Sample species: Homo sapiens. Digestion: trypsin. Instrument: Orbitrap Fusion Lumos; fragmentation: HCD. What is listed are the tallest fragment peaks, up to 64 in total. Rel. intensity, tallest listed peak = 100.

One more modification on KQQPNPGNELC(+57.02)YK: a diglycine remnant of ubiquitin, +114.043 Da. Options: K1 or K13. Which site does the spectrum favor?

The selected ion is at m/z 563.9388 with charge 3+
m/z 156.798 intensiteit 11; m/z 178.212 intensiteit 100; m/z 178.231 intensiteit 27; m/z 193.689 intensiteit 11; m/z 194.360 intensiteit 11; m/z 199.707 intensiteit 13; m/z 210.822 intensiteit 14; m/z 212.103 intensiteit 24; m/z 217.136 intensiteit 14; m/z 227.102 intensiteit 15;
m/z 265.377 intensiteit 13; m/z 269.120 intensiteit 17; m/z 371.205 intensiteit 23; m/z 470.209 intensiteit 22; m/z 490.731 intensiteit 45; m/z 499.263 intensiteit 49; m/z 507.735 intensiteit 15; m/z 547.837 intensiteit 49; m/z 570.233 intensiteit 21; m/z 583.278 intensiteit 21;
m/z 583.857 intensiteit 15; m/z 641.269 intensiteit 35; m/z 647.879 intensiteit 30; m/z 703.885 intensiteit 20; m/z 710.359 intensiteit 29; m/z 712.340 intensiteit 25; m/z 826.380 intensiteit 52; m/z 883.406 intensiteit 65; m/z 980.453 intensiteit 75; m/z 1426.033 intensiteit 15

It is K1, and not K13, that fits b3 at 499.263, y7 at 883.406 and y8 at 980.453. The location is K1: K(+114.04)QQPNPGNELC(+57.02)YK.

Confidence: 0.99
Peak labels: 212.103 (internal-PN) | 371.205 (b2) | 470.209 (y3) | 490.731 (y8++) | 499.263 (b3) | 710.359 (b5) | 712.340 (y5) | 826.380 (y6) | 883.406 (y7) | 980.453 (y8)